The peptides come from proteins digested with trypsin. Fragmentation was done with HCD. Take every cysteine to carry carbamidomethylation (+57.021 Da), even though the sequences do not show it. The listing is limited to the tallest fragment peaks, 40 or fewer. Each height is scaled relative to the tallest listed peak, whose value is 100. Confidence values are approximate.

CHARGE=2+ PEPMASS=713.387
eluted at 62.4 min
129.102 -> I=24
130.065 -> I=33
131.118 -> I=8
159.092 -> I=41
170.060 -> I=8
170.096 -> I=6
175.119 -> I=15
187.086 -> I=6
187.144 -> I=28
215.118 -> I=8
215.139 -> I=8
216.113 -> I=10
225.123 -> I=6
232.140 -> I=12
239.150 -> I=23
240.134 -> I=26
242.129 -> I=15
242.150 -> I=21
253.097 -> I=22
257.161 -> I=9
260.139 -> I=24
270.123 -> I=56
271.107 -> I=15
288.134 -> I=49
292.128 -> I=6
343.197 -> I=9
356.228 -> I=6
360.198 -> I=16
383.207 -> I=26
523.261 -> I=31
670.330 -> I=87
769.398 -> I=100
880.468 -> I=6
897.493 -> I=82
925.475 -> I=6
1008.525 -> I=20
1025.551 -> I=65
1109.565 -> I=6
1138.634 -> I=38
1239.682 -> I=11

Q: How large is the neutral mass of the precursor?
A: Using (m/z − 1.00728) × 2, the mass is 1424.759 Da.

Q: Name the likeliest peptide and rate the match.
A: WTIQKVFYQGR
P(correct): 0.99

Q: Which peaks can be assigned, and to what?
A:
159.092  immonium W
175.119  y1+
187.144  int. TI-CO
215.139  int. TI
232.140  y2+
242.150  int. IQ
257.161  int. QK
260.139  a2+
270.123  b2-H2O+
288.134  b2+
292.128  int. YQ
343.197  int. TIQ
356.228  int. QKV
360.198  y3+
383.207  b3-H2O+
523.261  y4+
670.330  y5+
769.398  y6+
880.468  y7-NH3+
897.493  y7+
1008.525  y8-NH3+
1025.551  y8+
1138.634  y9+
1239.682  y10+

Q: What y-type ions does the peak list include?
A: y1, y2, y3, y4, y5, y6, y7, y8, y9 and y10.

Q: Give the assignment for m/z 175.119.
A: m/z 175.119, ion y1+, the last residue (R), charge 1+.